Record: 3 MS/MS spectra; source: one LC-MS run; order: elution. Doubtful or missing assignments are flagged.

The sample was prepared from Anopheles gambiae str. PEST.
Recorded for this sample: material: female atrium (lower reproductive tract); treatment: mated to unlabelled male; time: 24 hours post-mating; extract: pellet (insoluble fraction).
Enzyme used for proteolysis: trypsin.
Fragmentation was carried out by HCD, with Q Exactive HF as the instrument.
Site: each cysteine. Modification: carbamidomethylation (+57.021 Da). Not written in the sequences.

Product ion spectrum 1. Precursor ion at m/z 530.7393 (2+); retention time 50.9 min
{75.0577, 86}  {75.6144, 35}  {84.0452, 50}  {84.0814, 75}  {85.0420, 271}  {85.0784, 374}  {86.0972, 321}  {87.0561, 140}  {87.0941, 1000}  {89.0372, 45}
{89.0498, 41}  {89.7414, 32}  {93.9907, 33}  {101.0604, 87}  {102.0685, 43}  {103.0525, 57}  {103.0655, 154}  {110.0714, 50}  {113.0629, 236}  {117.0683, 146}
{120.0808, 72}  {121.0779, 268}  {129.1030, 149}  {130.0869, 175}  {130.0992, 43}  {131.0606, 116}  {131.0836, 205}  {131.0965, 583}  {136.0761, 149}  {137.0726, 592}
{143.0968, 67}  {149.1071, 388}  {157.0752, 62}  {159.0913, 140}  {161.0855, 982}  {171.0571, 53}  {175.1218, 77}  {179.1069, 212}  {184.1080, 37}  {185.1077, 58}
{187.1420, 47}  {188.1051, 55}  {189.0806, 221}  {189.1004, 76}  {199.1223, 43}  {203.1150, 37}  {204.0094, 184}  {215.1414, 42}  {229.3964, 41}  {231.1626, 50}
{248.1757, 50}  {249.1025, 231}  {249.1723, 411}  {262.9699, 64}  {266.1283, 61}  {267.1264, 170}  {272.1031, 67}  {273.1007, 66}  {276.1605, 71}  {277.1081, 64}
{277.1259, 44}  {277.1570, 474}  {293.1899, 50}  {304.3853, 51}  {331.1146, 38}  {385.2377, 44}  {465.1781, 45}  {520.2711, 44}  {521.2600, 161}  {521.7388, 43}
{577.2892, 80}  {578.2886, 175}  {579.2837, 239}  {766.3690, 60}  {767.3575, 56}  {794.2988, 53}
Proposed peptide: unknown

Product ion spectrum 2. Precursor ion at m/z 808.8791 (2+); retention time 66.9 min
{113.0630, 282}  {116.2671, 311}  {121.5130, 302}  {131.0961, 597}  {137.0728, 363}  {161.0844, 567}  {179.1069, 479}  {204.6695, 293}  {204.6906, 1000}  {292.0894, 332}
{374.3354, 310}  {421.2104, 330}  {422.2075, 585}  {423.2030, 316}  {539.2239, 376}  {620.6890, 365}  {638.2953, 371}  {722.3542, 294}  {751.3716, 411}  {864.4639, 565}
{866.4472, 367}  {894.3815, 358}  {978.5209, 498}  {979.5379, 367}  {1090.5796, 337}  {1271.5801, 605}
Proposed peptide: no confident match

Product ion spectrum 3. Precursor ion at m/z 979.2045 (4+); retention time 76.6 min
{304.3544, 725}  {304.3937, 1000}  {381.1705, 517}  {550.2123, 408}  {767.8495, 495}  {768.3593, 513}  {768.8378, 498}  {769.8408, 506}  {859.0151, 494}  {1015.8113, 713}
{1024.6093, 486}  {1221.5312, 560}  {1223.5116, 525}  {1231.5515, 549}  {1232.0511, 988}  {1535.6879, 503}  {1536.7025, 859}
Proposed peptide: unassigned